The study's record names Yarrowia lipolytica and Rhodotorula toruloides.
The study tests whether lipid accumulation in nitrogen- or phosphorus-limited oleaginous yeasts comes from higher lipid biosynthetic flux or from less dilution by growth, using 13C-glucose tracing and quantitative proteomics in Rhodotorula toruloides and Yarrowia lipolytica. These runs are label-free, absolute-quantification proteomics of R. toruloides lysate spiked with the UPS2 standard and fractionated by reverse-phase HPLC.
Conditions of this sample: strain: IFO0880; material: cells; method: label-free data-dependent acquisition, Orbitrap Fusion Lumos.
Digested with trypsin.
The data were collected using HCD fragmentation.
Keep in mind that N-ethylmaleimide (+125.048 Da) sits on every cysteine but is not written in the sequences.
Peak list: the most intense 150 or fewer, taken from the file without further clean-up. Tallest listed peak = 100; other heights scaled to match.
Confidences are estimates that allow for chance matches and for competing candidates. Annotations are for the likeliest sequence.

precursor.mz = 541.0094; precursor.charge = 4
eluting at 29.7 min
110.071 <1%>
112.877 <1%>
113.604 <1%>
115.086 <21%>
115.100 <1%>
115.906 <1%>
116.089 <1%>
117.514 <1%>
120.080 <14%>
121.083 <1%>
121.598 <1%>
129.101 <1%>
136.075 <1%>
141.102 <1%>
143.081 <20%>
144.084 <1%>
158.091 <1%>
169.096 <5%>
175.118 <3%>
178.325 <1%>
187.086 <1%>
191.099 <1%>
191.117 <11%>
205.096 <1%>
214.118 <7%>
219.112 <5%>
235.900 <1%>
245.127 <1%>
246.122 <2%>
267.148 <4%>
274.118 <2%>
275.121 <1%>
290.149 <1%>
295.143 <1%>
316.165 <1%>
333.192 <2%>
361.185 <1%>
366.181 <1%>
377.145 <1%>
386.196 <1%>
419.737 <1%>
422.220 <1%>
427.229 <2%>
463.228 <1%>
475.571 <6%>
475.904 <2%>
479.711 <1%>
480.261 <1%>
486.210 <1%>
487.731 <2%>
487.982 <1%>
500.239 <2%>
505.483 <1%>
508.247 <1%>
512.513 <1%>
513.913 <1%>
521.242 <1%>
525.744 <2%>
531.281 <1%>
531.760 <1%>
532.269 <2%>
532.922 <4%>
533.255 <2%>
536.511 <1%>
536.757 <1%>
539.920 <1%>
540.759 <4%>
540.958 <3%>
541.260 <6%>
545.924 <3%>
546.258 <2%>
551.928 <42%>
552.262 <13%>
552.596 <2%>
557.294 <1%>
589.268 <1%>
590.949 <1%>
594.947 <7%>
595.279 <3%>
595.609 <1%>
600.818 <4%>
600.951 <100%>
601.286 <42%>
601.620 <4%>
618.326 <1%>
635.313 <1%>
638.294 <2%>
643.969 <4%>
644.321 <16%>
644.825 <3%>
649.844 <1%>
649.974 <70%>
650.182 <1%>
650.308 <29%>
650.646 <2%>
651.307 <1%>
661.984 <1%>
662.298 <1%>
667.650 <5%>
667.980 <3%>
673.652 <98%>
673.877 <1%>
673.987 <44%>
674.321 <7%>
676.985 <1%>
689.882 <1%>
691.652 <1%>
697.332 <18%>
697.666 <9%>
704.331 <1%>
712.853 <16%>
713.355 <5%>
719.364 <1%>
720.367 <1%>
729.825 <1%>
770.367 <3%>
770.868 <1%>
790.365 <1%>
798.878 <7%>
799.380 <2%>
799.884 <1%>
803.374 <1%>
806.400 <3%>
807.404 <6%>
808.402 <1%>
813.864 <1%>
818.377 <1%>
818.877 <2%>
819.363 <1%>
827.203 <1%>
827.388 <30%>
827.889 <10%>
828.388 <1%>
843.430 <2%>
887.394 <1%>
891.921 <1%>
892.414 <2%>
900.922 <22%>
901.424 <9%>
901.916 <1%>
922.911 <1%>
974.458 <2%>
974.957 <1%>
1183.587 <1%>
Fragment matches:
Imm-H 110.071
a2 115.086
a2 M+1 116.089
Imm-F 120.080
Imm-F M+1 121.083
internal PA-CO 141.102
b2 143.081
b2 M+1 144.084
y1-NH3 158.091
internal PA 169.096
y1 175.118
internal AF-CO 191.117
internal FG 205.096
b3 214.118
internal AF 219.112
internal FF-CO 267.148
internal AAF 290.149
internal FF 295.143
a4 333.192
b4 361.185
internal AFF 366.181
internal FGGD 377.145
y8 2+ 422.220
y13 3+ 475.571
y13 3+ M+1 475.904
y18 4+ 487.731
y18 4+ M+1 487.982
y14 3+ 513.913
y15 3+ 532.922
y15 3+ M+1 533.255
parent-H2O 4+ 536.511
parent-NH3 4+ 536.757
y16 3+ 551.928
y16 3+ M+1 552.262
y16 3+ M+2 552.596
y10 2+ 557.294
y17 3+ 600.951
y17 3+ M+1 601.286
y17 3+ M+2 601.620
y6 618.326
y12-H2O 2+ 635.313
y12 2+ 644.321
y12 2+ M+1 644.825
y18 3+ 649.974
y18 3+ M+1 650.308
y18 3+ M+2 650.646
y19 3+ 673.652
y19 3+ M+1 673.987
y19 3+ M+2 674.321
y20 3+ 697.332
y20 3+ M+1 697.666
y13 2+ 712.853
y13 2+ M+1 713.355
y14 2+ 770.367
y14 2+ M+1 770.868
y15-NH3 2+ 790.365
y15 2+ 798.878
y15 2+ M+1 799.380
y15 2+ M+2 799.884
y16-H2O 2+ 818.377
y16-NH3 2+ 818.877
y16 2+ 827.388
y16 2+ M+1 827.889
y16 2+ M+2 828.388
y8 843.430
y17-H2O 2+ 891.921
y17-NH3 2+ 892.414
y17 2+ 900.922
y17 2+ M+1 901.424
y18 2+ 974.458
y18 2+ M+1 974.957
y11-NH3 1183.587
Top hit: AAAFFGGDHSSNRPQSTSPAR (prob. 99%)
Formula: C91H137N31O31
Monoisotopic mass: 2160.0097 Da
Explained intensity: 87%
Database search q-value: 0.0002